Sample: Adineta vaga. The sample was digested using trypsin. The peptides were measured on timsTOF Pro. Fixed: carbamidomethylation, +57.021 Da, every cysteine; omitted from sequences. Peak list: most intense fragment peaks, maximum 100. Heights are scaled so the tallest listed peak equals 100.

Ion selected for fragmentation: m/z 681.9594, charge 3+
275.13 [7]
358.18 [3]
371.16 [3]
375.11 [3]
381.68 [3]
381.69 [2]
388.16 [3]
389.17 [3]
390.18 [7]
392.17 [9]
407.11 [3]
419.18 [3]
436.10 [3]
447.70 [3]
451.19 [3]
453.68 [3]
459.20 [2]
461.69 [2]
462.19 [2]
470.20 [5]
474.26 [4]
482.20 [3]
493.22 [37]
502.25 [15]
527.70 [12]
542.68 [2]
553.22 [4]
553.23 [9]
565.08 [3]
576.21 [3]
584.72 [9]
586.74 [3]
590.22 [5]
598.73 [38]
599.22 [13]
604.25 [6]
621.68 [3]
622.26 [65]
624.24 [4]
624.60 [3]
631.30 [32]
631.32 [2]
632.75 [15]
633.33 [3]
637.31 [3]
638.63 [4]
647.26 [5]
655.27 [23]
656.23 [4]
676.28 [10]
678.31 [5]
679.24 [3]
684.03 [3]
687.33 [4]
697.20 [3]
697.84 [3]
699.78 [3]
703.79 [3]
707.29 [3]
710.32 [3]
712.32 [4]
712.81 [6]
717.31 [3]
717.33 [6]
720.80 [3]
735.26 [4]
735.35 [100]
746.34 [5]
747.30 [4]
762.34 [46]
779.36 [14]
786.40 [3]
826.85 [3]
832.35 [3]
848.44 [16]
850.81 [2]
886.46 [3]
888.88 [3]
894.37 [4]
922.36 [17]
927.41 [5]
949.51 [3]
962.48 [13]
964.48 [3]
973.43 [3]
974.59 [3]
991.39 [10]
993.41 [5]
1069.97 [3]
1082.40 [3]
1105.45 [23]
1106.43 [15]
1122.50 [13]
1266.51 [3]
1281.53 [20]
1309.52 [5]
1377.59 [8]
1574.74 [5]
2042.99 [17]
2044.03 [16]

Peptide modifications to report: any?
No, there is none to report.

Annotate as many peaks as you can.
735.35 (y(6)); 622.26 (y(5)); 762.34 (b(6)); 598.73 (b(9) 2+); 493.22 (y(4)); 631.30 (b(5)); 655.27 (b(10) 2+); 1281.53 (a(10)); 922.36 (b(7)); 848.44 (y(7)); 502.25 (b(4)); 632.75 (y(10)-H2O 2+); 1122.50 (y(9)); 962.48 (y(8)); 676.28 (parent-NH3 3+); 392.17 (y(3)); 275.13 (b(2)); 604.25 (y(5)-H2O); 717.33 (y(6)-H2O); 590.22 (b(9)-NH3 2+); 1309.52 (b(10)); 474.26 (a(4)); 1082.40 (b(8)); 826.85 (b(13) 2+); 707.29 (y(11) 2+); 389.17 (b(3)); 371.16 (b(3)-H2O); 381.68 (b(6) 2+); 462.19 (b(7) 2+ isotope); 461.69 (b(7) 2+)

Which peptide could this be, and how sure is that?
HHNIEMCCNLLETCGR
Match confidence: 99%

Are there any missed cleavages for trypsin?
It has none.